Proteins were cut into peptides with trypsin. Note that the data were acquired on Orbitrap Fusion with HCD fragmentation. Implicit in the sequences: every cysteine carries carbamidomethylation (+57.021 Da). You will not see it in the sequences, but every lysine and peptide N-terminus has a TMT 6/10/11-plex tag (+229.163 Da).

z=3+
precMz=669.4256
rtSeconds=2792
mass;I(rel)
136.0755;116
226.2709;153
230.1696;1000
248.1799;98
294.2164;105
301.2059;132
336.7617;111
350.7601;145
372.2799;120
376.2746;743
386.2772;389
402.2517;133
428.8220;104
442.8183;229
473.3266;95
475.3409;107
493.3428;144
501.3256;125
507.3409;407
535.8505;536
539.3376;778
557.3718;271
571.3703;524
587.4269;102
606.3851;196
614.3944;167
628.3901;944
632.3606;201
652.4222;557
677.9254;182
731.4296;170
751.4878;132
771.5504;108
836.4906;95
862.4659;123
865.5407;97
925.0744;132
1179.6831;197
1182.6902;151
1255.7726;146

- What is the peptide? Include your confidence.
  KIALEGANVIYK
Reliability: 99%

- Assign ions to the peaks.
  136.0755 imm(Y), 230.1696 cleaved tag, 294.2164 b1++, 350.7601 b2++, 376.2746 y1, 386.2772 b3++, 442.8183 b4++, 507.3409 b5++, 535.8505 b6++, 539.3376 y2, 571.3703 b7++, 587.4269 b1, 628.3901 b8++, 652.4222 y3, 677.9254 b9++, 751.4878 y4, 771.5504 b3, 1255.7726 b8

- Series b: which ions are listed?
  b1, b2, b3, b4, b5, b6, b7, b8 and b9.